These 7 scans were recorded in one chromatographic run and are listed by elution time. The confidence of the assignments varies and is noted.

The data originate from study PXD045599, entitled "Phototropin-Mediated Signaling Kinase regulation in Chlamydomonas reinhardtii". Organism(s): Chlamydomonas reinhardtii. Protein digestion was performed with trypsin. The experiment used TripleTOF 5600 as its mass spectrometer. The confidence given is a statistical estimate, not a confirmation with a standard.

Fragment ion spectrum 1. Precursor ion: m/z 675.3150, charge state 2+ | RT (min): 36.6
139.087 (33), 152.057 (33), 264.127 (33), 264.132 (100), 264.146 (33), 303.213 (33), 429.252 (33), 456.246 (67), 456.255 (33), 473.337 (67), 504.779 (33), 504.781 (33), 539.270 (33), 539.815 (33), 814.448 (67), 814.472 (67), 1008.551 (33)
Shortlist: {"S[Phospho]SSPPPEDAVKR": "low, 40%", "SSS[Phospho]PPPEDAVKR": "very low, 35%", "SS[Phospho]SPPPEDAVKR": "very low, 15%"}
Species: Chlamydomonas reinhardtii
Observed mass: 1348.615 Da
Fragment assignments (best match):
303.213 y2
456.255 y8++
504.779 y9++
539.270 b11-H3PO4++
814.448 y7
1008.551 y9

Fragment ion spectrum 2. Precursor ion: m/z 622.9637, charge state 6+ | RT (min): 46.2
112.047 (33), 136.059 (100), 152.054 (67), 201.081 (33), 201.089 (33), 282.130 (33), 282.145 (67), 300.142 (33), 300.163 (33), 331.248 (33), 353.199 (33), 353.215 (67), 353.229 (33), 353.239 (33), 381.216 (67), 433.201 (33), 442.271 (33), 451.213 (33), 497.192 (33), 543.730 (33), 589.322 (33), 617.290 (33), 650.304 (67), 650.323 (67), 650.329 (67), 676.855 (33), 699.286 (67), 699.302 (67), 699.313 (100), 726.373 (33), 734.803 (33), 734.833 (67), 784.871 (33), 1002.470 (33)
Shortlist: no reliable match
Observed mass: 3731.739 Da

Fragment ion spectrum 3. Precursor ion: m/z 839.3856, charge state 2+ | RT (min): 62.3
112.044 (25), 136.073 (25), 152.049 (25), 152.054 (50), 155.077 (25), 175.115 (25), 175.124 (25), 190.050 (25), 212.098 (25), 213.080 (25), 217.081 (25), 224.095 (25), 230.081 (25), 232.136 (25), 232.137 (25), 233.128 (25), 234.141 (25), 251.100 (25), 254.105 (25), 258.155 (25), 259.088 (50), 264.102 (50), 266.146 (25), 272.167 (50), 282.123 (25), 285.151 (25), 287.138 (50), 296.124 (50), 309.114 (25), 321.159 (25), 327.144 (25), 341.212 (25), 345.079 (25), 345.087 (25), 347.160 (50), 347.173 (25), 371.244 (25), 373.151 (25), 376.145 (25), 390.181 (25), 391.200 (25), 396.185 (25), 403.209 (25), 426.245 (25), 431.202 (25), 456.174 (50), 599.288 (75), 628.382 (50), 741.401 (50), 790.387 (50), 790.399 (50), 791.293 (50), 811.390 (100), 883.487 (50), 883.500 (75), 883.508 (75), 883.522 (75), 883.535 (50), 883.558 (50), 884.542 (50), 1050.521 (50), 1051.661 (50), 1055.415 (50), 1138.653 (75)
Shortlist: {"YT[Phospho]PSVS[Phospho]PSASAVVPR": "very low, 35%"}
Observed mass: 1676.757 Da
Fragment assignments:
136.073 Y immonium
272.167 y2
341.212 y7-H2O++
345.087 b2
371.244 y3
431.202 b4-H3PO4
628.382 y6
790.387 p-H3PO4++
883.500 y9
1050.521 y10

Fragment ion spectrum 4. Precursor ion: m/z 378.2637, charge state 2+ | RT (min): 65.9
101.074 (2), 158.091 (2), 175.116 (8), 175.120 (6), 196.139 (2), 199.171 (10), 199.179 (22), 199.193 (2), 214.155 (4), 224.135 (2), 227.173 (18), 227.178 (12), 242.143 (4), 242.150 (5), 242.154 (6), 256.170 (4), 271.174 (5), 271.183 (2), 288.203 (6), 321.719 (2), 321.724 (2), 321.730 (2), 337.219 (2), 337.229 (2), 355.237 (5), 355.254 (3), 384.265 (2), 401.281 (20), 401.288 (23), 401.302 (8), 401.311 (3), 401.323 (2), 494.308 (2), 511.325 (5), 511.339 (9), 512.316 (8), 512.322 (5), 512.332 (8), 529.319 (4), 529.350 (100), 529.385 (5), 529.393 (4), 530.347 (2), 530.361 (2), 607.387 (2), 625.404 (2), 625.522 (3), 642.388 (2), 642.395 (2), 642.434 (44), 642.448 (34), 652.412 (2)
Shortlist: {"LLAAVLR": "very low, 10%", "LLAAVIR": "very low, 10%"}
Observed mass: 754.513 Da
Fragment assignments (best match):
158.091 y1-NH3
175.120 y1
199.179 a2
227.173 b2
242.150 internal AAV
271.174 y2-NH3
288.203 y2
321.719 y6++
355.237 internal LAAV
512.322 y5-NH3
529.350 y5
625.404 y6-NH3
642.434 y6

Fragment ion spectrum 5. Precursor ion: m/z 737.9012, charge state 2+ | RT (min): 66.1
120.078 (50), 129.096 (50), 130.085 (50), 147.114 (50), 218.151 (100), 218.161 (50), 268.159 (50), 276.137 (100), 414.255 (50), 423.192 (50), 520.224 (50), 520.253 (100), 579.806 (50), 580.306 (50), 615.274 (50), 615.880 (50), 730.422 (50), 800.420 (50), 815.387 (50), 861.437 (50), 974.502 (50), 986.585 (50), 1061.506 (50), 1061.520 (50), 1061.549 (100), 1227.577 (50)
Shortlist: unassigned
Observed mass: 1473.788 Da

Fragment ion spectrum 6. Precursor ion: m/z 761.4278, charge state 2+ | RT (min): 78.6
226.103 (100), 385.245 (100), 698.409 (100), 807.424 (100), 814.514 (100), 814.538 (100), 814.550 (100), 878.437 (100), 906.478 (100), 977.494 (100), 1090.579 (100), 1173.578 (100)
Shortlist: unknown
Observed mass: 1520.841 Da

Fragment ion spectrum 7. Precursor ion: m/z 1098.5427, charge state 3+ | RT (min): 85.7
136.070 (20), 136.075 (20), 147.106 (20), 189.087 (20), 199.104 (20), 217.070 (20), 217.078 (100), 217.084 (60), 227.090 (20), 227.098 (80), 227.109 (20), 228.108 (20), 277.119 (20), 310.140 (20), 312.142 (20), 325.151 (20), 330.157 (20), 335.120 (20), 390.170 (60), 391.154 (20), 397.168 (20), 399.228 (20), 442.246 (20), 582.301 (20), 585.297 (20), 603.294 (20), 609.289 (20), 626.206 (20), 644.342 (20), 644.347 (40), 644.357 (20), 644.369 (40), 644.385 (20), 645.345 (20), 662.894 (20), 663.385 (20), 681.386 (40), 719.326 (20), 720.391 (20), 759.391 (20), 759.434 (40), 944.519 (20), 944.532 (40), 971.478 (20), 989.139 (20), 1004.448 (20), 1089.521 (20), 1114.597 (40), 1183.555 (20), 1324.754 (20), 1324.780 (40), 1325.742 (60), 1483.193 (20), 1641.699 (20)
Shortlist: no peptide assigned
Observed mass: 3292.606 Da